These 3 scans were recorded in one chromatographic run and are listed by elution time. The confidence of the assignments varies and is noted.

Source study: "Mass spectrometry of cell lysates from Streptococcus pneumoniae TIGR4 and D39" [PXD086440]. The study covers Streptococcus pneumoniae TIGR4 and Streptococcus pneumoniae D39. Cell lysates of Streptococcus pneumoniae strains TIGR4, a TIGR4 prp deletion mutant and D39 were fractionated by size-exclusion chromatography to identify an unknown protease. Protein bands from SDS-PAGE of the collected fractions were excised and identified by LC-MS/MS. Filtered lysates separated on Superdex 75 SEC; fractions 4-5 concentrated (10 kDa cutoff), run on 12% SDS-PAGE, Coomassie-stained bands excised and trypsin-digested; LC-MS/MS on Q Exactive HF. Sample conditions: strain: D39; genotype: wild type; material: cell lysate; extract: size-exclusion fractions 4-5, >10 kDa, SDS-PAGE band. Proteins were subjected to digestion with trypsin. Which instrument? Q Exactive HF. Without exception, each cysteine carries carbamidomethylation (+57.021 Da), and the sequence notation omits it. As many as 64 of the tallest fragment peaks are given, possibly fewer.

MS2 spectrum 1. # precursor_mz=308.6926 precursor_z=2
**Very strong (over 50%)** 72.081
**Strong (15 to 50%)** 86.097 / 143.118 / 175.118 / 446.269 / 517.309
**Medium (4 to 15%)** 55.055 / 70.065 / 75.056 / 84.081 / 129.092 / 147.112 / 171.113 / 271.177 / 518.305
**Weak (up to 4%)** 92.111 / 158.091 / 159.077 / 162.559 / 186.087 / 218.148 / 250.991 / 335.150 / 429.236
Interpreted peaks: no assignments
Rank 1: unidentified

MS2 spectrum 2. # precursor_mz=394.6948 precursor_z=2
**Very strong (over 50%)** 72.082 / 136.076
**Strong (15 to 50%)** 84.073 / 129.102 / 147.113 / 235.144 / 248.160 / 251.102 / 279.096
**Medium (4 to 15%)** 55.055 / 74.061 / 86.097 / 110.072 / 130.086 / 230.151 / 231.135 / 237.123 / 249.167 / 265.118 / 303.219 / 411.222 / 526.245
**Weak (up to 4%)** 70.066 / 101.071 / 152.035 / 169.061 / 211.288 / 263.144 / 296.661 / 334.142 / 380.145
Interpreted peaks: no assignments
Rank 1: not identified

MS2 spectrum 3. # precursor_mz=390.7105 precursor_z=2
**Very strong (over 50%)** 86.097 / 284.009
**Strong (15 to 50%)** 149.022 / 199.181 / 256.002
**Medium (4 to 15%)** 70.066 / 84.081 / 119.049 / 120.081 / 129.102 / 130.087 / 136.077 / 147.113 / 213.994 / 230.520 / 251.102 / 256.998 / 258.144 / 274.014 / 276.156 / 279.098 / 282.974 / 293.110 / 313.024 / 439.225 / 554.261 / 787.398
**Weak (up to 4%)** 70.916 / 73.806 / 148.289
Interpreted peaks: no assignments
Rank 1: no reliable match